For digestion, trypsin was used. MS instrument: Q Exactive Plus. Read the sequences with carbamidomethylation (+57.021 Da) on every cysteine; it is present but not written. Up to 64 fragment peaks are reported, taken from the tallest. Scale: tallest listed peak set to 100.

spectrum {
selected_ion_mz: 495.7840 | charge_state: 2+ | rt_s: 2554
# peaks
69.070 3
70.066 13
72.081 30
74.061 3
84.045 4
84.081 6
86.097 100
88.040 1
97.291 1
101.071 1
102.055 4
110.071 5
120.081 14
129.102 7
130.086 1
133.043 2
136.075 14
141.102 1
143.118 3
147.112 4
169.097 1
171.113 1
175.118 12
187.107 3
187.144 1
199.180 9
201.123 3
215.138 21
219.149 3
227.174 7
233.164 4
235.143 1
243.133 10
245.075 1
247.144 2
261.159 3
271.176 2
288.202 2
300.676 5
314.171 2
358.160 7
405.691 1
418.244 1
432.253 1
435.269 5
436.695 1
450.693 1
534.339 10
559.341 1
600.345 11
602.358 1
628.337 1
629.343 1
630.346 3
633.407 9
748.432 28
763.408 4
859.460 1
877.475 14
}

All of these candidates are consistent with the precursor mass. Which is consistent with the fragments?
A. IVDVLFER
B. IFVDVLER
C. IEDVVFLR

The peptide is IEDVVFLR (C).

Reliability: 99%
Assignments: {"immonium V": 72.081, "immonium E-H2O": 84.045, "immonium L/I": 86.097, "immonium D": 88.040, "immonium E": 102.055, "immonium F": 120.081, "y1": 175.118, "a2": 215.138, "internal VF-CO": 219.149, "internal FL-CO": 233.164, "b2": 243.133, "internal ED": 245.075, "internal VF": 247.144, "internal FL": 261.159, "y2-NH3": 271.176, "y2": 288.202, "internal DVV": 314.171, "b3": 358.160, "y3-NH3": 418.244, "y3": 435.269, "y4": 534.339, "y5": 633.407, "y6": 748.432, "y7-H2O": 859.460, "y7": 877.475}